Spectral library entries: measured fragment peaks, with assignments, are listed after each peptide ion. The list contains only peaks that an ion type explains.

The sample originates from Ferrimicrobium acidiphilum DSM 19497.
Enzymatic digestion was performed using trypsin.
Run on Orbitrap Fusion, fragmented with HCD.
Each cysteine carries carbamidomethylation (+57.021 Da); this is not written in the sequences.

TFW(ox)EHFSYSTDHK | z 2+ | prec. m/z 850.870
[841.869, 100] prec-H2O++
[1417.575, 74] b11
[1121.502, 49] y9
[284.173, 41] y2
[726.809, 35] y11++
[1250.545, 35] y10
[984.442, 33] y8
[837.382, 25] y7
[864.369, 24] b6
Confidence: 90%